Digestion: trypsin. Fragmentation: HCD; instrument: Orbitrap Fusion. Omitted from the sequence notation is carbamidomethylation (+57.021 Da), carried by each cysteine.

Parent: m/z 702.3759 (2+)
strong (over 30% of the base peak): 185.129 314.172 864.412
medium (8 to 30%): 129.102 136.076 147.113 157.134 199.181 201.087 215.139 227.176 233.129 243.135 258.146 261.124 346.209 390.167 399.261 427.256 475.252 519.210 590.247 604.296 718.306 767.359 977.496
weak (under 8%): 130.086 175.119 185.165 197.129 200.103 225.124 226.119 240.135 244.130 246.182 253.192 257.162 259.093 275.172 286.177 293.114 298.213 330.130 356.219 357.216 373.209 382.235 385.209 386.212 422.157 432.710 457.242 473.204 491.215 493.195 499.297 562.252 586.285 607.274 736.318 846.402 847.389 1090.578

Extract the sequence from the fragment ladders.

Since the precursor at m/z 702.3759 has charge 2+, its neutral mass is 1402.737 Da.

y series, read from the C-terminus, beginning at water plus a proton (19.018):
y1 147.113: +128.095 = K
y2 275.172: +128.059 = Q
y3 346.209: +71.037 = A
y4 475.252: +129.043 = E
y5 604.296: +129.044 = E
y6 767.359: +163.063 = Y
y7 864.412: +97.053 = P
y8 977.496: +113.084 = L/I
y9 1090.578: +113.082 = L/I
MH+ exceeds the last y ion by 313.17, corresponding to a gap, left open

Starting from a proton (1.007), the b series reads from the N-terminus:
b2 185.129: +184.122 = a gap (could be A + L/I, in either order)
b3 314.172: +129.043 = E
b4 427.256: +113.084 = L/I

That gives [gap 184.122]ELLPYEEAQK; these steps do not settle the rest. L = Leu or Ile.

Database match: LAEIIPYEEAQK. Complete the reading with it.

184.122 Da is LA, whose residues add up to 184.121.
The peptide's calculated mass is 1402.734 Da.

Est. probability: 0.99
Interpreted peaks:
  129.102 y1-H2O
  130.086 y1-NH3
  136.076 immonium Y
  147.113 y1
  157.134 a2
  185.129 b2
  199.181 internal II-CO
  200.103 internal AQ
  201.087 internal AE
  215.139 internal EI-CO
  225.124 internal EI-H2O
  227.176 internal II
  233.129 internal PY-CO
  243.135 internal EI
  257.162 y2-H2O
  258.146 y2-NH3
  259.093 internal EE
  261.124 internal PY
  275.172 y2
  286.177 a3
  293.114 internal YE
  314.172 b3
  330.130 internal EEA
  346.209 y3
  356.219 internal EII
  390.167 internal PYE
  399.261 a4
  422.157 internal YEE
  427.256 b4
  432.710 y7^2
  457.242 y4-H2O
  475.252 y4
  493.195 internal YEEA
  519.210 internal PYEE
  586.285 y5-H2O
  590.247 internal PYEEA
  604.296 y5
  718.306 internal PYEEAQ
  767.359 y6
  846.402 y7-H2O
  847.389 y7-NH3
  864.412 y7
  977.496 y8
  1090.578 y9